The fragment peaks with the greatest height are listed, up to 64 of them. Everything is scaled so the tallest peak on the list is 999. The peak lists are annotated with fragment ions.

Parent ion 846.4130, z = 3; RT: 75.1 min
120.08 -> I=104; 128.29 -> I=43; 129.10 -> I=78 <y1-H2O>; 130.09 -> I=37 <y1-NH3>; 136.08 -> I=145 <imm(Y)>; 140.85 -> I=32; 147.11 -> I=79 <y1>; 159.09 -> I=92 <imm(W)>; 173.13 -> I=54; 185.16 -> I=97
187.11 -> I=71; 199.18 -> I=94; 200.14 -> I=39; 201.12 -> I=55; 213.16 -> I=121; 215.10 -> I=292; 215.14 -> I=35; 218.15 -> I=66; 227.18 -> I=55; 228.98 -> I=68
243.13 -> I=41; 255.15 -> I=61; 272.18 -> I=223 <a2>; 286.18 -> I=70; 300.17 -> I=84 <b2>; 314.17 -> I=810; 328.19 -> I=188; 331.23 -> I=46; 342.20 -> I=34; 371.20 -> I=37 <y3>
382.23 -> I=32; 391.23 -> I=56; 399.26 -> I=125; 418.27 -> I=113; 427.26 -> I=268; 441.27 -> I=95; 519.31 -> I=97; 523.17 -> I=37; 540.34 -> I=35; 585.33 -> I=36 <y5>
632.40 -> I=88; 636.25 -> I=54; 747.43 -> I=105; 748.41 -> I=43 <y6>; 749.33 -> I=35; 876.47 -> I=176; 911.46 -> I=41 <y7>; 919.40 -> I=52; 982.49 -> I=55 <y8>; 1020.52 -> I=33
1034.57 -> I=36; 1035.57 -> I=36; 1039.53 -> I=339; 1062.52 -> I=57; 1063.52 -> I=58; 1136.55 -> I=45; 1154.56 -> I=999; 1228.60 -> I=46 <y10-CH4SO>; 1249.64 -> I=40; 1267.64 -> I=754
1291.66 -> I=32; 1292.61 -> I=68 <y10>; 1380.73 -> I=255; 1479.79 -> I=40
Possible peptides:
1. WIIESLSDSTIYM(ox)AYYTLSHK | fair, 70%
2. WIIESLSDSTIYM(ox)AYYTISHK | speculative, 20%
Neutral mass: 2536.217 Da

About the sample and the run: Peptides were generated by digestion with trypsin. The mass spectrometer used was Orbitrap Exploris 480, with HCD as the fragmentation method.